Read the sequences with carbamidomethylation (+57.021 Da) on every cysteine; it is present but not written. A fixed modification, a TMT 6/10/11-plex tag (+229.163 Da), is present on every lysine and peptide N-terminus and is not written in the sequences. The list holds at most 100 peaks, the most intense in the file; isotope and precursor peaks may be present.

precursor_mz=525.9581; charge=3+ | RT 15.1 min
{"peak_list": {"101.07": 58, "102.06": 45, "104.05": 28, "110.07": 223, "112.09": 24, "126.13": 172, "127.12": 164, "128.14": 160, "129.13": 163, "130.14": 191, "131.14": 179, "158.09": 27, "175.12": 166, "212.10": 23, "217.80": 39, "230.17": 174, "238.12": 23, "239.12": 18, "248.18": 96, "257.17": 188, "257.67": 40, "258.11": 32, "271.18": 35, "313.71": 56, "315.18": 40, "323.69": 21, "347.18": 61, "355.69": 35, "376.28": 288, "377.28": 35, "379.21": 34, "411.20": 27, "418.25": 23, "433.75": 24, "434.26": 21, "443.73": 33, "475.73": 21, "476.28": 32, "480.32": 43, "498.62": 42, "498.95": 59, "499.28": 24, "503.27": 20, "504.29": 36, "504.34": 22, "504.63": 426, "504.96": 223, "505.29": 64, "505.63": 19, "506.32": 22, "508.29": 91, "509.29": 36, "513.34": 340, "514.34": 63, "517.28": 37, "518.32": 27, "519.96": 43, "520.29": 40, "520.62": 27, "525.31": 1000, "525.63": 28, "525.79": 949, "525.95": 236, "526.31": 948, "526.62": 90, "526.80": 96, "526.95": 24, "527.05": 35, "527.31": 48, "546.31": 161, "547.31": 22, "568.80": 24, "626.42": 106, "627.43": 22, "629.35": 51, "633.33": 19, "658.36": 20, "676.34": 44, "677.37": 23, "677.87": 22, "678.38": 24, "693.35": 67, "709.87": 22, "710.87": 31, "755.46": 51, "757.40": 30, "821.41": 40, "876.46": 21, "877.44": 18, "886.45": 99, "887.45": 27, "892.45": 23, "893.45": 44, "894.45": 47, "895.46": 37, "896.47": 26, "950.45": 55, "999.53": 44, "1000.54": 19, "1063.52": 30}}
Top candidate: TSQM(+15.99)QELHK, confident
Modifications: oxidation on M4
Precursor error: +2.1 ppm
Share of listed intensity explained: 45%
Bond coverage: 7 of 8
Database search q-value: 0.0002
Protein: U4/U6 small nuclear ribonucleoprotein Prp4 (Prpf4, D4A7J8)
Protein's organism: Rattus norvegicus
Precursor neutral mass: 1574.852 Da
Residues whose order the peaks leave open: T1-S2
Ion assignments:
101.07	imm. Q
102.06	imm. E
104.05	imm. M
110.07	imm. H
126.13	tag reporter
127.12	tag reporter
128.14	tag reporter
129.13	tag reporter
130.14	tag reporter
131.14	tag reporter
230.17	cleaved tag
257.17	y2(2+)
257.67	y2(2+) M+1
313.71	y3(2+)
376.28	y1
377.28	y1 M+1
418.25	b2
433.75	y5-NH3(2+)
434.26	y5-NH3(2+) M+1
504.63	p-CH4SO(3+)
504.96	p-CH4SO(3+) M+1
505.29	p-CH4SO(3+) M+2
505.63	p-CH4SO(3+) M+3
513.34	y2
514.34	y2 M+1
518.32	a3
519.96	p-H2O(3+)
546.31	b3
547.31	b3 M+1
626.42	y3
627.43	y3 M+1
629.35	b4-CH4SO
693.35	b4
755.46	y4
757.40	b5-CH4SO
821.41	b5
886.45	b6-CH4SO
887.45	b6-CH4SO M+1
950.45	b6
999.53	b7-CH4SO
1000.54	b7-CH4SO M+1
1063.52	b7

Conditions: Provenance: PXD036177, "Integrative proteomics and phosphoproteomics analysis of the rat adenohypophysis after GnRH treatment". Sampled organism(s): Rattus norvegicus. Experimental condition: material: adenohypophysis; multiplexed conditions: negative control and GnRH (gonadorelin) treated. Cleaved with trypsin. Peptides were fragmented with HCD and the spectra were recorded on Q Exactive HF.